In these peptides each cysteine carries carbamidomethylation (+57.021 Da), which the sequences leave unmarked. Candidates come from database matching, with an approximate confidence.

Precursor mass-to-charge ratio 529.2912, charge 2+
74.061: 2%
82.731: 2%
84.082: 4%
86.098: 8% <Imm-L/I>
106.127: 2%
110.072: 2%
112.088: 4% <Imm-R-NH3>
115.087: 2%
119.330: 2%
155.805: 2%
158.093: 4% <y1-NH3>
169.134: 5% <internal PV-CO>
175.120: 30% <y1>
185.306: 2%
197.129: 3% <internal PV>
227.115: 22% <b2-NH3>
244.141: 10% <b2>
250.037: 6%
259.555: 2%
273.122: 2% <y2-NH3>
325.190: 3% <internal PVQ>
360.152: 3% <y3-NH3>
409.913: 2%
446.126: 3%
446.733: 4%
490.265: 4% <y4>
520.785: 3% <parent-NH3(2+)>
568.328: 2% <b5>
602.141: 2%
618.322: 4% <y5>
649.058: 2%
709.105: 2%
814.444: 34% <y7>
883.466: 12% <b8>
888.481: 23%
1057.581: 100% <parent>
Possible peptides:
* SRPVQLSDR (firm, 99%)
PTMs: none; Formula: C43H76N16O15; Intensity explained: 80%; Cleavages seen: 4 of 8; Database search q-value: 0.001; From protein: T-complex protein 1 subunit delta (Cct4, P80315); Protein positions: 152-160; Precursor neutral mass: 1056.568 Da

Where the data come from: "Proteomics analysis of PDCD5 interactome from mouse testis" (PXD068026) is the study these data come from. The sample was prepared from Mus musculus. Recorded for this sample: material: testis; genotype: wild type; extract: PDCD5 immunoprecipitate. The enzyme used for digestion was trypsin. Instrument | Q Exactive Plus. Fragments with a clear isotope pattern were recalculated as singly charged ions.